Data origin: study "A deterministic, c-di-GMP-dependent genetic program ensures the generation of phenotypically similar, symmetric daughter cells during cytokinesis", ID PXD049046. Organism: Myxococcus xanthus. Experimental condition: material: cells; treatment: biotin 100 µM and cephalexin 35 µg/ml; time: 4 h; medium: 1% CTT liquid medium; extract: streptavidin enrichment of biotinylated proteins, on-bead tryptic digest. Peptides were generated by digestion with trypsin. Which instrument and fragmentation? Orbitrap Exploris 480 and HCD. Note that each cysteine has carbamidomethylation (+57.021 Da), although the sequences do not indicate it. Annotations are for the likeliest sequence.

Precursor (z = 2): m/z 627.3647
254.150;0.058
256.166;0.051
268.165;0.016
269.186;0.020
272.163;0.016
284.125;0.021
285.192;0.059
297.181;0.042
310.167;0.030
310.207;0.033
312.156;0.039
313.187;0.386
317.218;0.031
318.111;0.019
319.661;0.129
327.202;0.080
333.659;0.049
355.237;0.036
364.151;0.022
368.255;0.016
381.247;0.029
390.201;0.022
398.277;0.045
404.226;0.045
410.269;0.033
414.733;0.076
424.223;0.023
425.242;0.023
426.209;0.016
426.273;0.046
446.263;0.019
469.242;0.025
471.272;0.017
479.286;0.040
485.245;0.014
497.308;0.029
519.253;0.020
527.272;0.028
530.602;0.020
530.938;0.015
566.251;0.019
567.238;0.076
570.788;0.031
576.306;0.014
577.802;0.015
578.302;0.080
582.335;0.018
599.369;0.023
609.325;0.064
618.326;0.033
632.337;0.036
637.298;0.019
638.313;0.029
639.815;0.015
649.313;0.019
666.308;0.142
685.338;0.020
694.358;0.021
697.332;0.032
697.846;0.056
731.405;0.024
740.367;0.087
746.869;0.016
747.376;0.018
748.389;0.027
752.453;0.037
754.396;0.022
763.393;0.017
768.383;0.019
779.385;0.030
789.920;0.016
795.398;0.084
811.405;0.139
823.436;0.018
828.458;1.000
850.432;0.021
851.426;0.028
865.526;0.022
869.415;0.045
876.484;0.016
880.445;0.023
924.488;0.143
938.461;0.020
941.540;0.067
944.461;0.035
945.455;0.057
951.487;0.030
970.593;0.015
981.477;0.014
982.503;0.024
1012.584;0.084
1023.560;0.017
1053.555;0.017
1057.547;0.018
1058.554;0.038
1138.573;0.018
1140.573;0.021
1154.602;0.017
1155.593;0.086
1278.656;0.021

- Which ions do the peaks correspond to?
  404.226 is y4, 519.253 is y5 +D, 632.337 is y6 +L, 731.405 is y7 +V, 828.458 is y8 +P, 414.733 is y8²⁺, 941.540 is y9 +I, 471.272 is y9²⁺, 1012.584 is y10 +A, 313.187 is b4, 426.273 is b5 +I, 285.192 is a4, 398.277 is a5, 355.237 is internal AVAI, 381.247 is internal VAIP, 425.242 is internal PVLD

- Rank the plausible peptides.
  AAVAIPVLDATGR - 0.99

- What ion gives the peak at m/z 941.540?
  The annotation at m/z 941.540 is y9, which stands for the last 9 residues (IPVLDATGR), charge 1+.

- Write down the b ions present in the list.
  b4 and b5.